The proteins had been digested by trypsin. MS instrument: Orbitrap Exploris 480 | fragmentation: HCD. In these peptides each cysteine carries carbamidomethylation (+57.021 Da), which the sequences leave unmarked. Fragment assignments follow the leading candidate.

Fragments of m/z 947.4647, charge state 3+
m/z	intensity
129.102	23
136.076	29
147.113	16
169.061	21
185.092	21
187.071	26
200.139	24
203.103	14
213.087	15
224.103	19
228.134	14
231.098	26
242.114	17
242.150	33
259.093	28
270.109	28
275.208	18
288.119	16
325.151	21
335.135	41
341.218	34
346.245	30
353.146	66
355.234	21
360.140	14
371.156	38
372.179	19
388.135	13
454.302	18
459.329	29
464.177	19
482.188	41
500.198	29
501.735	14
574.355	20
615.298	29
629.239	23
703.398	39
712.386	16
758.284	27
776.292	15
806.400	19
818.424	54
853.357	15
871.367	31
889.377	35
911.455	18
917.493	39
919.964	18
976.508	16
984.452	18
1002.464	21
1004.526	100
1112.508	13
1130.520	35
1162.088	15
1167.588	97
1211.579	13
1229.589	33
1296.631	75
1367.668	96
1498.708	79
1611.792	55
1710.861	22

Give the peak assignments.
  147.113 y1
  275.208 y2
  346.245 y3
  459.329 y4
  574.355 y5
  703.398 y6
  818.424 y7
  917.493 y8
  1004.526 y9
  1167.588 y10
  1296.631 y11
  1367.668 y12
  1498.708 y13
  1611.792 y14
  806.400 y14++
  1710.861 y15
  919.964 y16++
  976.508 y17++
  1162.088 y20++
  187.071 b2
  288.119 b3
  776.292 b7
  889.377 b8
  1002.464 b9
  1130.520 b10
  1229.589 b11
  129.102 y1-H2O
  911.455 y16-NH3++
  169.061 b2-H2O
  270.109 b3-H2O
  371.156 b4-H2O
  500.198 b5-H2O
  629.239 b6-H2O
  758.284 b7-H2O
  871.367 b8-H2O
  984.452 b9-H2O
  1112.508 b10-H2O
  1211.579 b11-H2O
  185.092 internal TT-H2O
  200.139 internal AK
  203.103 internal TT
  213.087 internal TE-H2O
  228.134 internal QV
  231.098 internal TE
  242.150 internal LQ
  259.093 internal EE
  341.218 internal LQV
  355.234 internal LLQ
  360.140 internal TEE
  372.179 internal EEL
  388.135 internal EEE
  454.302 internal LLQV
  136.076 imm(Y)

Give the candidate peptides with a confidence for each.
EGTTEEELLQVLMAEYSVDEDIAKK
Match probability: 99%

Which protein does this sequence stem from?
PqqD family peptide modification chaperone (GQ588_09900, A0A857DKK4), residues 47 to 71.